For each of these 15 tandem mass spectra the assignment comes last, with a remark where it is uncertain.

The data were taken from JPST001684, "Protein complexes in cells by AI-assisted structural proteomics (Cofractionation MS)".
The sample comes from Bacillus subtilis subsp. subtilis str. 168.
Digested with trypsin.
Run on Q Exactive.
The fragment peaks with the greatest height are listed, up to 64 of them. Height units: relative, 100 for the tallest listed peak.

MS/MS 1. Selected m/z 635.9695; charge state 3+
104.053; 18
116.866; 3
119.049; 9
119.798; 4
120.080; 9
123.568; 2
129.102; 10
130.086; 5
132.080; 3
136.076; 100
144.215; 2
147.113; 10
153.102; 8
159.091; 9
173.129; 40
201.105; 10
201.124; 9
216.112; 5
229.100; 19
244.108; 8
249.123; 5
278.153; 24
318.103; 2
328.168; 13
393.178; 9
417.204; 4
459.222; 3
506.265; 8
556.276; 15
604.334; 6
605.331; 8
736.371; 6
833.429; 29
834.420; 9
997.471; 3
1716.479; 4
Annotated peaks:
147.113: y1+ +K
278.153: y2+ +M
393.178: y3+ +D
506.265: y4+ +L
605.331: y5+ +V
736.371: y6+ +M
833.429: y7+ +P
201.124: b2+ +TV
129.102: y1-H2O+
130.086: y1-NH3+
173.129: a2+
201.105: int(PM-CO)
216.112: int(GW-CO)
229.100: int(PM)
244.108: int(GW)
249.123: int(FT)
328.168: int(PMV)
556.276: int(PMVLD)
104.053: imm(M)
120.080: imm(F)
136.076: imm(Y)
159.091: imm(W)
Sequence: TVGWFTSMYPMVLDMK
Est. probability: 0.99
Bond coverage: 8 of 15 | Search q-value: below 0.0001 | Protein's organism: Bacillus subtilis | Neutral mass: 1904.887 Da

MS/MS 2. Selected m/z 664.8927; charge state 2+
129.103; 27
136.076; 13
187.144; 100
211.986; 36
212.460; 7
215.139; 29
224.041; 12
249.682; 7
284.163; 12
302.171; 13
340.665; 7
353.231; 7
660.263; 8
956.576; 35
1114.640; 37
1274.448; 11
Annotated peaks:
956.576: y8+
1114.640: y10+ +SA
215.139: b2+ +TI
302.171: b3+ +S
129.103: y1-H2O+
284.163: b3-H2O+
187.144: a2+
Sequence: TISAPLKLETQK
Est. probability: 0.90
Bond coverage: 3 of 11 | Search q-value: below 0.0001 | Protein's organism: Bacillus subtilis | Neutral mass: 1327.771 Da

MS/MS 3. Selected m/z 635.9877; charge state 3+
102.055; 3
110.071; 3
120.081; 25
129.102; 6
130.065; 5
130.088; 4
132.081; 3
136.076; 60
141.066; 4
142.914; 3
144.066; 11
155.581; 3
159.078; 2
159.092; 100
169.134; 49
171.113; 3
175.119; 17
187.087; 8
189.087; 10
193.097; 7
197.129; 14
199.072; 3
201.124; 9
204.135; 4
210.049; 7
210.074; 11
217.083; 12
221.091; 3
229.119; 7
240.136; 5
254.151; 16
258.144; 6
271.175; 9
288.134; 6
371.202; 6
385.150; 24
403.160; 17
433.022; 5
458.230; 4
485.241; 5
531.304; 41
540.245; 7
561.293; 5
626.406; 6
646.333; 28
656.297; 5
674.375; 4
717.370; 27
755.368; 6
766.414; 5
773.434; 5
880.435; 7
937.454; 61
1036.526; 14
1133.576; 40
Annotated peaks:
175.119: y1+ +R
531.304: y4+ +GWL
646.333: y5+ +D
717.370: y6+ +A
880.435: y7+ +Y
937.454: y8+ +G
1036.526: y9+ +V
1133.576: y10+ +P
217.083: b2+ +DT
403.160: b3+ +W
271.175: y2-NH3+
199.072: b2-H2O+
385.150: b3-H2O+
755.368: b7-H2O+
189.087: a2+
141.066: int(GT-H2O)
159.078: int(GT)
169.134: int(VP-CO)
171.113: int(IG)
193.097: int(GY-CO)
197.129: int(VP)
201.124: int(TV)
221.091: int(GY)
240.136: int(GTV-H2O)
254.151: int(PVG)
258.144: int(GTV)
288.134: int(TW)
136.076: imm(Y)
159.092: imm(W)
Sequence: DTWIGTVPVGYADGWLR
Est. probability: 0.99
Bond coverage: 10 of 16 | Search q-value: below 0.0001 | Protein's organism: Bacillus subtilis | Neutral mass: 1904.941 Da

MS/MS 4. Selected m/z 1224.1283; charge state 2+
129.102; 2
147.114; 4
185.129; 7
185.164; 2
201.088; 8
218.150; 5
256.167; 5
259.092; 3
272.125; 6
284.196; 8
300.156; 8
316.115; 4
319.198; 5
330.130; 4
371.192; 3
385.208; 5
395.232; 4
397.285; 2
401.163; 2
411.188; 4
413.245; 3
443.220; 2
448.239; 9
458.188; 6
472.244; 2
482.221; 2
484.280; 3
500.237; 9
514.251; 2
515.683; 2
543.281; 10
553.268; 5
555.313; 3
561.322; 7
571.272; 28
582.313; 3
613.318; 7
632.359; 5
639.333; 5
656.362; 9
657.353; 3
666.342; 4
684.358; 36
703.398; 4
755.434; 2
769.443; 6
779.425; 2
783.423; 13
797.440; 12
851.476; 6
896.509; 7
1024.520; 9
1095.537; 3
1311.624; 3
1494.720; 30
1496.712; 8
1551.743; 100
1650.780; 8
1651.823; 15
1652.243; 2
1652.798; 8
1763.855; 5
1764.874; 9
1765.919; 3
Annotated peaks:
147.114: y1+ +K
218.150: y2+ +A
319.198: y3+ +T
448.239: y4+ +E
561.322: y5+ +I
632.359: y6+ +A
703.398: y7+ +A
1024.520: y9+ +C[+71.0371]F
1095.537: y10+ +A
1494.720: y15+
1551.743: y16+ +G
185.129: b2+ +LA
256.167: b3+ +A
385.208: b4+ +E
514.251: b5+ +E
571.272: b6+ +G
684.358: b7+ +I
797.440: b8+ +L
896.509: b9+ +V
129.102: y1-H2O+
553.268: b6-H2O+
666.342: b7-H2O+
779.425: b8-H2O+
543.281: a6+
656.362: a7+
769.443: a8+
201.088: int(AE)
259.092: int(EE)
272.125: int(AAE)
284.196: int(GIL)
300.156: int(EGI)
316.115: int(EEG)
330.130: int(AEE)
Sequence: LAAEEGILVGPSSGAAC[+71.0371]FAAIETAK
Est. probability: 0.90
Protein's organism: Bacillus subtilis | Neutral mass: 2446.242 Da

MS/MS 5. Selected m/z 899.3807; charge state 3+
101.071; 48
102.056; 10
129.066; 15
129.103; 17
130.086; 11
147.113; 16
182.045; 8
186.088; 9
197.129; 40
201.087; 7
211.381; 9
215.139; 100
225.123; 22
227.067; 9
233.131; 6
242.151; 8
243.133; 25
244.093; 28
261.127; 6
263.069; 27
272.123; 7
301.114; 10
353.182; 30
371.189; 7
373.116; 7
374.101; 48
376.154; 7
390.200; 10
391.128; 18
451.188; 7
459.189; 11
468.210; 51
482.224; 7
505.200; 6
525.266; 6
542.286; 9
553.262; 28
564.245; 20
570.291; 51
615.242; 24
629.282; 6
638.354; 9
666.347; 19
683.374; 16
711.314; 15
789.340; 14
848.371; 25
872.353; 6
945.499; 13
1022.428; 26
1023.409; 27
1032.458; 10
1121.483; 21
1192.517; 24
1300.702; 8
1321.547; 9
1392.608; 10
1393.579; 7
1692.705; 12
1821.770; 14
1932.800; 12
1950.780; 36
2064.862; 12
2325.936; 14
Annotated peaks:
147.113: y1+ +K
390.200: y3+ +NE
564.245: y4+ +C[+71.0371]
711.314: y5+ +F
848.371: y6+ +H
1022.428: y7+ +C[+71.0371]
1121.483: y8+ +V
1192.517: y9+ +A
1321.547: y10+ +E
1392.608: y11+ +A
789.340: y13++ +GQ
1692.705: y14+ +D
1821.770: y15+ +E
1950.780: y16+ +E
1032.458: y17++ +I
2325.936: y19+ +DM[+15.9949]
243.133: b2+ +EI
371.189: b3+ +Q
129.103: y1-H2O+
130.086: y1-NH3+
1932.800: y16-H2O+
225.123: b2-H2O+
353.182: b3-H2O+
468.210: b4-H2O+
615.242: b5-H2O+
102.056: a1+
215.139: a2+
186.088: int(GQ)
201.087: int(AE)
233.131: int(M[+15.9949]I-CO)
242.151: int(IQ)
244.093: int(QD)
261.127: int(M[+15.9949]I)
263.069: int(DM[+15.9949])
272.123: int(AEA)
301.114: int(DGQ)
376.154: int(DM[+15.9949]I)
391.128: int(QDM[+15.9949])
101.071: imm(Q)
Sequence: EIQDM[+15.9949]IEEDGQAEAVC[+71.0371]HFC[+71.0371]NEK
Est. probability: 0.90
Protein's organism: Bacillus subtilis | Neutral mass: 2695.120 Da

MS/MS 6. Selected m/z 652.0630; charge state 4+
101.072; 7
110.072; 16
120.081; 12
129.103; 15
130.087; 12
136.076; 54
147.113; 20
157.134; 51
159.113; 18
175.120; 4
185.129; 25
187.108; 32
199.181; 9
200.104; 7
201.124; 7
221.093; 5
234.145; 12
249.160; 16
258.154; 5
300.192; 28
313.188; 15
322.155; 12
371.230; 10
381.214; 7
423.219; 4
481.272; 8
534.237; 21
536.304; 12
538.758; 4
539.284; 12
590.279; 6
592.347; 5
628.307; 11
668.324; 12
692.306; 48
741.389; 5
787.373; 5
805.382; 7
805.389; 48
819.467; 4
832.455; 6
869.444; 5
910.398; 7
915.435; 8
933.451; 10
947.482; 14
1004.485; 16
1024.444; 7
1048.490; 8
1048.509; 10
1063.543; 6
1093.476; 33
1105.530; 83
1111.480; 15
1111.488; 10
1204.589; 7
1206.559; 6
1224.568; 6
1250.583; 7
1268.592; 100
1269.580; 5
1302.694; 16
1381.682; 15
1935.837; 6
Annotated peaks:
147.113: y1+ +K
234.145: y2+ +S
381.214: y3+ +F
539.284: y5+ +GT
668.324: y6+ +E
805.382: y7+ +H
1048.509: y10+ +GSV
1105.530: y11+ +G
1268.592: y12+ +Y
1381.682: y13+ +I
185.129: b2+ +AI
1111.480: b10+
1224.568: b11+ +L
129.103: y1-H2O+
130.087: y1-NH3+
787.373: y7-H2O+
1250.583: y12-H2O+
1093.476: b10-H2O+
1206.559: b11-H2O+
157.134: a2+
159.113: int(SV-CO)
187.108: int(SV)
201.124: int(SL)
221.093: int(YG)
110.072: imm(H)
120.081: imm(F)
136.076: imm(Y)
Sequence: AIVAHC[+71.0371]EDNSLIYGGSVHEGTFSK
Est. probability: 0.90
Protein's organism: Bacillus subtilis | Neutral mass: 2604.223 Da

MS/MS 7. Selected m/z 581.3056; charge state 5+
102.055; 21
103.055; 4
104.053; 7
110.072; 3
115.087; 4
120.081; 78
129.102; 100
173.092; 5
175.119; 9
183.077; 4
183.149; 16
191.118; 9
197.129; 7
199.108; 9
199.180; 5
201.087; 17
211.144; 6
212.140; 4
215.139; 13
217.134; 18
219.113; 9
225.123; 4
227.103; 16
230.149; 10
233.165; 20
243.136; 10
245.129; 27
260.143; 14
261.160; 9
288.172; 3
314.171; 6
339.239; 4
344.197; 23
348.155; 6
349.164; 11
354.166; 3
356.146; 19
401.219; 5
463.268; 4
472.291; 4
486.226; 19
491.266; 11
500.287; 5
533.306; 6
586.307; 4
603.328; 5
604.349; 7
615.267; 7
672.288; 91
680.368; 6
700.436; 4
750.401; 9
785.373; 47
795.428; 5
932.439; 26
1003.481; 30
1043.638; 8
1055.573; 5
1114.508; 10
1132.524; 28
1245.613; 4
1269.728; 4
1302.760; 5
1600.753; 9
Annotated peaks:
175.119: y1+ +R
349.164: y2+ +C[+71.0371]
486.226: y3+ +H
615.267: y4+ +E
672.288: y5+ +G
785.373: y6+ +I
932.439: y7+ +F
1003.481: y8+ +A
1132.524: y9+ +E
1245.613: y10+ +I
1600.753: y13+ +PEE
260.143: b2+ +MK
603.328: b5+ +PFV
750.401: b6+ +F
1302.760: b11+
1114.508: y9-H2O+
586.307: b5-NH3+
173.092: int(EA-CO)
183.077: int(EA-H2O)
183.149: int(PI-CO)
191.118: int(AF-CO)
197.129: int(IT-H2O)
199.108: int(PE-CO)
201.087: int(EA)
211.144: int(PI)
212.140: int(TK-H2O)
215.139: int(IT)
217.134: int(PF-CO)
219.113: int(AF)
225.123: int(EI-H2O)
227.103: int(PE)
230.149: int(TK)
233.165: int(FI-CO)
243.136: int(EI)
245.129: int(PF)
261.160: int(FI)
314.171: int(IEA)
339.239: int(KPI)
344.197: int(PFV)
348.155: int(EAF)
356.146: int(PEE)
472.291: int(KPFV)
491.266: int(PFVF)
604.349: int(PFVFI)
102.055: imm(E)
104.053: imm(M)
110.072: imm(H)
120.081: imm(F)
Sequence: MKPFVFITKPIPEEIEAFIGEHC[+71.0371]R
Est. probability: 0.90
Protein's organism: Bacillus subtilis | Neutral mass: 2901.492 Da

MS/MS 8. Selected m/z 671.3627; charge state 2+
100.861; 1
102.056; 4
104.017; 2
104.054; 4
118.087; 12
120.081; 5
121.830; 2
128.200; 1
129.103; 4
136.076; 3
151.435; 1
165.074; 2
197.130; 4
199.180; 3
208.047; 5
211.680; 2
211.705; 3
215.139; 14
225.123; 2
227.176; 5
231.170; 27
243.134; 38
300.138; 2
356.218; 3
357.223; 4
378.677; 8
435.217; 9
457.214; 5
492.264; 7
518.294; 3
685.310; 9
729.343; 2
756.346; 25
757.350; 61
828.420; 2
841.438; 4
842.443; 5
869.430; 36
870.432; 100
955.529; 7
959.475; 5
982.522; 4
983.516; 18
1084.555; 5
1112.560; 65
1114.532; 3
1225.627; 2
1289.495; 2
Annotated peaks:
118.087: y1+ +V
231.170: y2+ +L
457.214: b5+
685.310: b7+ +PM
756.346: b8+ +A
378.677: b8++
869.430: b9+ +I
435.217: b9++
982.522: b10+ +I
841.438: a9+
300.138: int(APM)
356.218: int(IIE)
102.056: imm(E)
104.054: imm(M)
Sequence: RGDGAPMAIIELV
Est. probability: 0.99
Bond coverage: 7 of 12 | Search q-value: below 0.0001 | Protein's organism: Bacillus subtilis | Neutral mass: 1340.711 Da

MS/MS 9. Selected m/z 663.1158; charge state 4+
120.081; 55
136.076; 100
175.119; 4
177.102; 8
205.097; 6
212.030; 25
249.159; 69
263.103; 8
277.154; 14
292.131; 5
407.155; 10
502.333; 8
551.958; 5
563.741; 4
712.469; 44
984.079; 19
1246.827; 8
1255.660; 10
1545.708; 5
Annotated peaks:
175.119: y1+ +R
502.333: y4+ +LTL
712.469: y6+ +PI
984.079: y18++
277.154: b2+ +LY
249.159: a2+
177.102: int(GF-CO)
205.097: int(GF)
263.103: int(FD)
292.131: int(SGF)
407.155: int(SGFD)
120.081: imm(F)
136.076: imm(Y)
Sequence: LYSGFDPTADSLHIGHLLPILTLR
Est. probability: 0.60
Not ruled out: none of these [0.40]
Neutral mass: 2648.434 Da

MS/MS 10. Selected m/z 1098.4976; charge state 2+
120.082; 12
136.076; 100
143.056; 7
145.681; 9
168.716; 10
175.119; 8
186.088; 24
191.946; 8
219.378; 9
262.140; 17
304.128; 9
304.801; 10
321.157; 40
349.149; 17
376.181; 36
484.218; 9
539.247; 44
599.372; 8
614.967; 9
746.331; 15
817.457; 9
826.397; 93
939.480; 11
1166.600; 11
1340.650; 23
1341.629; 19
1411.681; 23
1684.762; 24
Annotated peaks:
262.140: y2+ +DK
376.181: y3+ +N
539.247: y4+ +Y
826.397: y7+ +SSI
939.480: y8+ +I
1166.600: y10+ +NL
1340.650: y11+ +C[+71.0371]
1411.681: y12+ +A
1684.762: y15+ +SDA
186.088: b3+ +GGA
349.149: b4+ +Y
321.157: a4+
136.076: imm(Y)
Sequence: GGAYYSDAAC[+71.0371]NLISSIYNDK
Est. probability: 0.90
Protein's organism: Bacillus subtilis | Neutral mass: 2194.981 Da

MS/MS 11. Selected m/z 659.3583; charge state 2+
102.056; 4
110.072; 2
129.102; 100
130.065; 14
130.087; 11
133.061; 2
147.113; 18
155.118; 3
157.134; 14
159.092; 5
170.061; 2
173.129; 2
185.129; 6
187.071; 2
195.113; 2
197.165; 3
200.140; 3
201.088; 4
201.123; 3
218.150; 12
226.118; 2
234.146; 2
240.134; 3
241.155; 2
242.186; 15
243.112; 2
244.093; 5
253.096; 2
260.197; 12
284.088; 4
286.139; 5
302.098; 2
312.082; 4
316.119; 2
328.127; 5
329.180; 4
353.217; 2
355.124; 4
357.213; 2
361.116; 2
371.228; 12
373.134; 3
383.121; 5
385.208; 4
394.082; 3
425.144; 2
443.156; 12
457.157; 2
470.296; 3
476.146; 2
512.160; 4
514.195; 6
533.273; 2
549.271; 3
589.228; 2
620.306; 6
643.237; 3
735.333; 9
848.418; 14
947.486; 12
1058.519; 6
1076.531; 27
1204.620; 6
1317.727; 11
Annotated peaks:
147.113: y1+ +K
260.197: y2+ +I
549.271: y4+ +C[+71.0371]D
620.306: y5+ +A
735.333: y6+ +D
848.418: y7+ +L
947.486: y8+ +V
1076.531: y9+ +E
1204.620: y10+ +K
242.186: b2+ +LK
371.228: b3+ +E
470.296: b4+ +V
1058.519: b9+
129.102: y1-H2O+
130.087: y1-NH3+
357.213: y3-H2O+
353.217: b3-H2O+
361.116: int(DAC[+71.0371])
476.146: int(DAC[+71.0371]D)
102.056: imm(E)
Sequence: LKEVLDAC[+71.0371]DIK
Est. probability: 0.90
Protein's organism: Bacillus subtilis | Neutral mass: 1316.702 Da

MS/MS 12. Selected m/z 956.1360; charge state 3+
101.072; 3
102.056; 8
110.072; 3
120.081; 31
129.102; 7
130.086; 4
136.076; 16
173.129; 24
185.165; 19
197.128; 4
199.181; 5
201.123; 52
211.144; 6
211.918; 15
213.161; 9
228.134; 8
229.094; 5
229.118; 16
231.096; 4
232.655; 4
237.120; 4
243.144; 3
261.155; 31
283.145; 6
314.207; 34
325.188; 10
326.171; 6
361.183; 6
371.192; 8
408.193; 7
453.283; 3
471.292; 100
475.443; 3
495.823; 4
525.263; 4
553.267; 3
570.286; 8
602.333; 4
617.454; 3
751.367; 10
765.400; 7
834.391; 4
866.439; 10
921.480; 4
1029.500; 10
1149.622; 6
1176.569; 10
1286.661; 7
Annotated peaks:
261.155: y2+ +NK
471.292: y4+ +PI
602.333: y5+ +M
765.400: y6+ +Y
866.439: y7+ +T
1029.500: y8+ +Y
1176.569: y9+ +F
229.118: b2+ +VE
570.286: b5+ +LNN
129.102: y1-H2O+
130.086: y1-NH3+
243.144: y2-H2O+
453.283: y4-H2O+
553.267: b5-NH3+
751.367: b7-NH3+
201.123: a2+
314.207: a3+
211.144: int(PI)
228.134: int(LN)
229.094: int(NN)
231.096: int(TE)
325.188: int(PIN)
408.193: int(PYF)
102.056: imm(E)
120.081: imm(F)
136.076: imm(Y)
Sequence: VELNNPTPYFTELTAFYTYMPINK
Est. probability: 0.90
Bond coverage: 9 of 23 | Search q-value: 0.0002 | Protein's organism: Bacillus subtilis | Neutral mass: 2865.386 Da

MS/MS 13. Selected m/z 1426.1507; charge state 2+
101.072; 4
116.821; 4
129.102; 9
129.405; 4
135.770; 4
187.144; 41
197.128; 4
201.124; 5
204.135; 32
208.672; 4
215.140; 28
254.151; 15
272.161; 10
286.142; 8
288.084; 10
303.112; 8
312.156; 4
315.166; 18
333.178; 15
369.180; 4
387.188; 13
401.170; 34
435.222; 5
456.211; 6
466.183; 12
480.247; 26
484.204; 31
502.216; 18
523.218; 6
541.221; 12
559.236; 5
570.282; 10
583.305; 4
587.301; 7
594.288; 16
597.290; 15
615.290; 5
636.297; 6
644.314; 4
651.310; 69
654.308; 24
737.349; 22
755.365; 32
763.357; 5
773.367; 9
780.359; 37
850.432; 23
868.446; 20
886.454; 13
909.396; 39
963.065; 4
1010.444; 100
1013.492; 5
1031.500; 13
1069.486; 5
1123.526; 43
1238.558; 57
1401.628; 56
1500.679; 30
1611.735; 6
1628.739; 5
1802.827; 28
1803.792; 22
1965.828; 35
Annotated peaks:
204.135: y2+ +GK
333.178: y3+ +E
480.247: y4+ +F
594.288: y5+ +N
651.310: y6+ +G
780.359: y7+ +E
909.396: y8+ +E
1010.444: y9+ +T
1123.526: y10+ +I
1238.558: y11+ +D
1401.628: y12+ +Y
1500.679: y13+ +V
1628.739: y14+ +Q
215.140: b2+ +TL
272.161: b3+ +G
387.188: b4+ +D
502.216: b5+ +D
773.367: b8+ +LGT
886.454: b9+ +L
129.102: y1-H2O+
315.166: y3-H2O+
1611.735: y14-NH3+
197.128: b2-H2O+
254.151: b3-H2O+
369.180: b4-H2O+
484.204: b5-H2O+
597.290: b6-H2O+
654.308: b7-H2O+
755.365: b8-H2O+
868.446: b9-H2O+
1031.500: b10-H2O+
187.144: a2+
286.142: int(LGD)
288.084: int(GDD)
303.112: int(C[+71.0371]Q)
401.170: int(LGDD)
435.222: int(GTLY)
101.072: imm(Q)
Sequence: TLGDDLGTLYC[+71.0371]QVYDITEEGNFEGK
Est. probability: 0.90
Protein's organism: Bacillus subtilis | Neutral mass: 2850.287 Da

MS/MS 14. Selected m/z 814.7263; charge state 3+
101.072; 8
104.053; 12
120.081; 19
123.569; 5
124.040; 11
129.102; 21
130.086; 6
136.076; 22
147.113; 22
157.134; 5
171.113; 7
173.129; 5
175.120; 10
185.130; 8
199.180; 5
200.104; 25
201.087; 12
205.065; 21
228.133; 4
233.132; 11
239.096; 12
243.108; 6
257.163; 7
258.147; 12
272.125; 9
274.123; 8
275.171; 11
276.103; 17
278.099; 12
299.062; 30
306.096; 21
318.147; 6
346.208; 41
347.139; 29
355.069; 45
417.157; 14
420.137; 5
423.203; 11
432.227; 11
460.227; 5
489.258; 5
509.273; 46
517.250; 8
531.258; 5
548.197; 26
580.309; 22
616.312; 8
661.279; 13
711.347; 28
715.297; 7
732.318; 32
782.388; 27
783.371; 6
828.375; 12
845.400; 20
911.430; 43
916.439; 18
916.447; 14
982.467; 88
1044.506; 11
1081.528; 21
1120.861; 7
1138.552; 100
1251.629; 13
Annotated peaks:
147.113: y1+ +K
275.171: y2+ +Q
346.208: y3+ +A
509.273: y4+ +Y
580.309: y5+ +A
711.347: y6+ +M
782.388: y7+ +A
911.430: y8+ +E
982.467: y9+ +A
1081.528: y10+ +V
1138.552: y11+ +G
1251.629: y12+ +I
306.096: b2+ +MC[+71.0371]
420.137: b3+ +N
548.197: b4+ +Q
661.279: b5+ +I
732.318: b6+ +A
845.400: b7+ +I
916.439: b8+ +A
1044.506: b10+ +AG
129.102: y1-H2O+
130.086: y1-NH3+
257.163: y2-H2O+
258.147: y2-NH3+
715.297: b6-NH3+
828.375: b7-NH3+
278.099: a2+
157.134: int(IA-CO)
171.113: int(IG)
185.130: int(IA)
200.104: int(AQ)
201.087: int(AE)
205.065: int(GM[+15.9949])
228.133: int(GVA)
243.108: int(NQ)
272.125: int(AEA)
274.123: int(AMA)
276.103: int(AGM[+15.9949])
318.147: int(GM[+15.9949]I)
347.139: int(AAGM[+15.9949])
417.157: int(C[+71.0371]NQ)
101.072: imm(Q)
104.053: imm(M)
136.076: imm(Y)
Sequence: MC[+71.0371]NQIAIAAGM[+15.9949]IGVAEAMAYAQK
Est. probability: 0.90
Protein's organism: Bacillus subtilis | Neutral mass: 2441.157 Da

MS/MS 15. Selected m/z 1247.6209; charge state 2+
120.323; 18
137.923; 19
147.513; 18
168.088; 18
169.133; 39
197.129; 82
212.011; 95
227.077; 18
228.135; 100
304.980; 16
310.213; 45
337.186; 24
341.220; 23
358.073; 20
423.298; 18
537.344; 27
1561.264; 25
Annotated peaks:
228.135: b2+ +LN
341.220: b3+ +I
537.344: b5+ +PV
310.213: int(IPV)
423.298: int(IPVI)
Sequence: LNIPVISAGM(+15.99)DTVTESAM(+15.99)AIAMAR
Est. probability: 0.20
Not ruled out: LNIPVISAGM(+15.99)DTVTESAMAIAM(+15.99)AR [0.20]; LNIPVISAGMDTVTESAM(+15.99)AIAM(+15.99)AR [0.15]; none of these [0.45]
Positional isomers that this scan does not fully resolve.
Neutral mass: 2493.227 Da